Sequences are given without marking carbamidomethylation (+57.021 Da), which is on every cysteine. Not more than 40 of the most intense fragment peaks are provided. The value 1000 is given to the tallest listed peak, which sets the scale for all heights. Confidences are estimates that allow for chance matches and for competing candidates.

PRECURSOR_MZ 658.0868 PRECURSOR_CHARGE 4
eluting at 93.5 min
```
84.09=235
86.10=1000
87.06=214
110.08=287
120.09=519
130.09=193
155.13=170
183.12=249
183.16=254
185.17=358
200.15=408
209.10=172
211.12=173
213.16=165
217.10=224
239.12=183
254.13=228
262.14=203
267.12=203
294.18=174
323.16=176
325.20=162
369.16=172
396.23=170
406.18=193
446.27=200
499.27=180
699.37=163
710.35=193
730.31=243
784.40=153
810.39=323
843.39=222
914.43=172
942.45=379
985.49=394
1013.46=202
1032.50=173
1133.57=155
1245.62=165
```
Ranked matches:
#1 VINRDETNALFNPINAHTYALDK: 90%
Modified residues: none; Formula: C116H181N33O37; Mass error: -4.4 ppm; Bonds covered: 6 of 22; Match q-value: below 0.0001; Stretches of unproven order: V1-I2, N3-N8, A9-I14, N15-H17, T18-Y19, A20-L21, D22-K23
Marked peaks:
  262.14 y2
  446.27 y4
  710.35 y6
  1032.50 y9
  213.16 b2
  942.45 b8
  810.39 b7-H2O
  185.17 a2
  396.23 int PINA
  499.27 int INRD

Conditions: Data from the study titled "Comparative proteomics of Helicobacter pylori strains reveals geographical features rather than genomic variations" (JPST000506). Recorded for this sample: organism: Helicobacter pylori. Digestion protease: trypsin.